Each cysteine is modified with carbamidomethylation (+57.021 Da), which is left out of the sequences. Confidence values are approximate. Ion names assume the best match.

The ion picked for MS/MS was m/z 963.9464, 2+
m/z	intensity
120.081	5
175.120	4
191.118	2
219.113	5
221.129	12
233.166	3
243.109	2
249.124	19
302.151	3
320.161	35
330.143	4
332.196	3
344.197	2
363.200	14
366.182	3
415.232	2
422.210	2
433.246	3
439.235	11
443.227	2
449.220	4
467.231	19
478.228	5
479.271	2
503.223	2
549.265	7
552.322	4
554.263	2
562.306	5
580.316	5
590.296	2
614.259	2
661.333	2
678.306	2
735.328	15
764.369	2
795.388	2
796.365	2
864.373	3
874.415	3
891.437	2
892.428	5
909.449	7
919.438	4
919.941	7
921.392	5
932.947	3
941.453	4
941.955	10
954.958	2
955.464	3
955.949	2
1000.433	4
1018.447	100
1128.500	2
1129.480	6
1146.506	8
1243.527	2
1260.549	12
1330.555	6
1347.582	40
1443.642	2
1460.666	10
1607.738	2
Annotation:
175.120	y1 +R
363.200	y3 +ST
478.228	y4 +N[Deamidated]
549.265	y5 +A
678.306	y6 +E
735.328	y7 +G
864.373	y8 +E
921.392	y9 +G
1018.447	y10 +P
1146.506	y11 +Q
1260.549	y12 +N
1347.582	y13 +S
1460.666	y14 +I
1607.738	y15 +F
249.124	b2 +TF
320.161	b3 +A
467.231	b4 +F
580.316	b5 +I
909.449	b8 +SNQ
1000.433	y10-H2O
1128.500	y11-H2O
1129.480	y11-NH3
1243.527	y12-NH3
1330.555	y13-NH3
1443.642	y14-NH3
302.151	b3-H2O
449.220	b4-H2O
562.306	b5-H2O
764.369	b7-NH3
891.437	b8-H2O
892.428	b8-NH3
221.129	a2
439.235	a4
552.322	a5
191.118	internal FA-CO
219.113	internal FA
243.109	internal NQ
330.143	internal SNQ
332.196	internal AFI
366.182	internal FAF
443.227	internal ISNQ
479.271	internal FAFI
120.081	F immonium
First choice: TFAFISNQPGEGEAN[Deamidated]STR
Probability: 0.99
Chemical formula: C82H123N23O31
Calculated monoisotopic mass: 1925.8755 Da
Mass error: +1.4 ppm
Explained intensity: 86%
Protein match: Leucine-rich repeat and immunoglobulin-like domain-containing nogo receptor-interacting protein 1 (LINGO1, Q96FE5)
Protein positions: 528-545
Protein's organism: Homo sapiens
Precursor neutral mass: 1925.878 Da
Residues whose order the peaks leave open: T1-F2, S16-T17

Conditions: Sample source (organism): Homo sapiens. Protease for the digest: trypsin. The data were collected using HCD fragmentation.